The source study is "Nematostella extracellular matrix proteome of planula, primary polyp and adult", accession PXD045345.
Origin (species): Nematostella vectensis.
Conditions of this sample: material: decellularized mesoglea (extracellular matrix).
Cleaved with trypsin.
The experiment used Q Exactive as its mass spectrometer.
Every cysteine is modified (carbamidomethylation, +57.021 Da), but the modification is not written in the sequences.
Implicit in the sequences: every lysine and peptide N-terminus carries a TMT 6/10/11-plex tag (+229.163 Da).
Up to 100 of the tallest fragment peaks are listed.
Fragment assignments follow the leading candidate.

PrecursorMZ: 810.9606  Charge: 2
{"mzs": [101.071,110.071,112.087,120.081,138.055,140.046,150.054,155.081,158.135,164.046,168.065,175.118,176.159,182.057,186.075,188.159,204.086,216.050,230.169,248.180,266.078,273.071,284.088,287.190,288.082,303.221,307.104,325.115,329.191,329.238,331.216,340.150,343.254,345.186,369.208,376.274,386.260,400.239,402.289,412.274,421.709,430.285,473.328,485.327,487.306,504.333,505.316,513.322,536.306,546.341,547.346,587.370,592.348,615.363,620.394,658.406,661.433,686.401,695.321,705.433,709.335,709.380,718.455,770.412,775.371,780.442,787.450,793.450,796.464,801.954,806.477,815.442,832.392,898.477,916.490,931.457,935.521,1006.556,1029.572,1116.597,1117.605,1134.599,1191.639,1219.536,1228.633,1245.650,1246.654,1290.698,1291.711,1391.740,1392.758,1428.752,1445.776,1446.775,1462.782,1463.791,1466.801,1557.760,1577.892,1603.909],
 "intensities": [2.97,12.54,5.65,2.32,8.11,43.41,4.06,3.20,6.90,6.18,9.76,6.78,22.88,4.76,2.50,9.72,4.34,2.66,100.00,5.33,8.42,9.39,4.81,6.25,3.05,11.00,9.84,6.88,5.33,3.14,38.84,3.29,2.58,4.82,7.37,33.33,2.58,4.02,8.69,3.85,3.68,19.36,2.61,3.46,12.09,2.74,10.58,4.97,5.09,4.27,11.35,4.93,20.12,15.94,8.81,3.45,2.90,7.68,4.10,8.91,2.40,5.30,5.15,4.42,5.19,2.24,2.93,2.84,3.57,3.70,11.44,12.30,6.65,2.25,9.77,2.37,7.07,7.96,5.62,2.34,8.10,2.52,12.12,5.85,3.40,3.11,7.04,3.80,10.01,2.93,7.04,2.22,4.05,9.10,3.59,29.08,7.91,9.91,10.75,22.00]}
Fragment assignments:
cleaved tag 230.169
b1 331.216
y1 376.274
y3 592.348
b2 430.285
b4 615.363
b6 815.442
y9 1191.639
b3 487.306
y5 806.477
a1 303.221
y2 505.316
b7 916.490
y4 705.433
a2 402.289
y7 1006.556
b5 686.401
y6 935.521
b8 1029.572
a4 587.370
b2-H2O 412.274
y10 1290.698
p-H2O++ 801.954
a5 658.406
b10 1245.650
imm. Q 101.071
a6 787.450
b9 1116.597
b7-H2O 898.477
Peptide call: TVGQAETLSEK
How sure: very high
Mods: only the fixed ones; Calculated monoisotopic mass: 1619.9136 Da; Backbone bonds with an ion: 10 of 10; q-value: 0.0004; Protein match: GTP:AMP phosphotransferase, mitochondrial (NEMVEDRAFT_v1g184404, A7S170); Protein positions: 82-92; Organism: Nematostella vectensis; Neutral mass: 1619.907 Da; Order not shown by the fragments: none